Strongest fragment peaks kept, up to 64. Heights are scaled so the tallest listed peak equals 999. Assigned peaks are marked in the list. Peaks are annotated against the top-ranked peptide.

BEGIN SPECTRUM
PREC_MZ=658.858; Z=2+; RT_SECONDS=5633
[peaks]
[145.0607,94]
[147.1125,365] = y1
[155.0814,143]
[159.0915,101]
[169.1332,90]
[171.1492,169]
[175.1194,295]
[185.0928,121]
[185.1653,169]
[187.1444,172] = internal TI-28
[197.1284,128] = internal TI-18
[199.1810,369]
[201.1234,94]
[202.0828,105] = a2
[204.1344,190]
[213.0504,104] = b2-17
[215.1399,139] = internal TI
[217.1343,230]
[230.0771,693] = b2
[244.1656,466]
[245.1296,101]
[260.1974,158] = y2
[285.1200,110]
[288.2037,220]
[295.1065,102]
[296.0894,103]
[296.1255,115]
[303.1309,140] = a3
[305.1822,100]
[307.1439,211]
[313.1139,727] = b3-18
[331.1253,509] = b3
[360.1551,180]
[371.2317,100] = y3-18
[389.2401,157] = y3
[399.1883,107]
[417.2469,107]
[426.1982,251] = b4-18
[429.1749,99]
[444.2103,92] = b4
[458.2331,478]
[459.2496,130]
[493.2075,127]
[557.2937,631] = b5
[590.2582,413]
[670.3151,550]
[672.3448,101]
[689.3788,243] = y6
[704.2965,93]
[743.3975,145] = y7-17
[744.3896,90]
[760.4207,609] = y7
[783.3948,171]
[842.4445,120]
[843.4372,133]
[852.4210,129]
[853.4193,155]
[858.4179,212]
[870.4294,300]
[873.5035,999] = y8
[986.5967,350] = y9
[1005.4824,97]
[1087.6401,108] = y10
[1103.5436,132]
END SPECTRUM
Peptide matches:
1. DNTILANSVELK (prob. 0.99)
Mods: none
Matched intensity: 48%
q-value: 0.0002
Observed mass: 1315.701 Da
Residues whose order the peaks leave open: D1-N2, N7-V9

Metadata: Sampled organism(s): Rattus norvegicus. Recorded for this sample: strain: Sprague-Dawley; material: liver; treatment: none (standard diet alone); dose: 0 mg/kg body weight; medium: standard diet; time: 12 weeks. The protein sample was treated with trypsin for digestion. Acquisition details: instrument Q Exactive, fragmentation HCD.